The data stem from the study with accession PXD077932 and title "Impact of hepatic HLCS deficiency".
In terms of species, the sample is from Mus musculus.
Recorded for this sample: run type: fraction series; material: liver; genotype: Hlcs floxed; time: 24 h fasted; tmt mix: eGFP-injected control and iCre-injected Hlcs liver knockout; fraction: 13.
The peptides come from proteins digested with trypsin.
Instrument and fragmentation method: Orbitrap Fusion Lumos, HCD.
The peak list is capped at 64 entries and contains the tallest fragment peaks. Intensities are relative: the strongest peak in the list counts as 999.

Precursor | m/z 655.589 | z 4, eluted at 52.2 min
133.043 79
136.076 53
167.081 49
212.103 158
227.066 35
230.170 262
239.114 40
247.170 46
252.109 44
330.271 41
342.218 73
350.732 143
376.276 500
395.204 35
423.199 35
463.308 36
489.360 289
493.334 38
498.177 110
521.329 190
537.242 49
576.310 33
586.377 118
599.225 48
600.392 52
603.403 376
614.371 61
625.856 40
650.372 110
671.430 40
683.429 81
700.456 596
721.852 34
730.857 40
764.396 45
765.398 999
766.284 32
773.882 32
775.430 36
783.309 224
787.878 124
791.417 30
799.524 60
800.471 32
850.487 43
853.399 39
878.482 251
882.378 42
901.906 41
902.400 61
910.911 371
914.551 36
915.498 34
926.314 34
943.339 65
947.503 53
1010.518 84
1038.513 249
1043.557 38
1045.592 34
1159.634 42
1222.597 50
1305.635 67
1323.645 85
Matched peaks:
- 133.043: imm(C(cam))
- 136.076: imm(Y)
- 212.103: int. PN
- 230.170: cleaved tag
- 239.114: int. TH
- 252.109: int. HN
- 330.271: a1+
- 342.218: y4-NH3++
- 350.732: y4++
- 376.276: y1+
- 423.199: int. PSTH
- 489.360: y2+
- 493.334: a2+
- 498.177: int. HNMD
- 521.329: b2+
- 537.242: int. PSTHN
- 586.377: y3-NH3+
- 603.403: y3+
- 650.372: b3+
- 683.429: y4-NH3+
- 700.456: y4+
- 721.852: b10-H2O++
- 730.857: b10++
- 765.398: b4+
- 787.878: b11++
- 791.417: y12++
- 799.524: y5+
- 850.487: a5+
- 853.399: b12++
- 878.482: b5+
- 901.906: b13-H2O++
- 902.400: b13-NH3++
- 910.911: b13++
- 914.551: y6+
- 1010.518: a6+
- 1038.513: b6+
- 1045.592: y7+
- 1159.634: y8+
- 1222.597: b8+
- 1305.635: b9-H2O+
- 1323.645: b9+
Likeliest peptide: K[TMT6plex]YEDIC[Carbamidomethyl]PSTHNMDVPNIK[TMT6plex]
Probability correct: 50%
Runners-up: [TMT6plex]-KYEDIC[Carbamidomethyl]PSTHNMDVPNIK[TMT6plex] 45%
Measured neutral mass: 2618.327 Da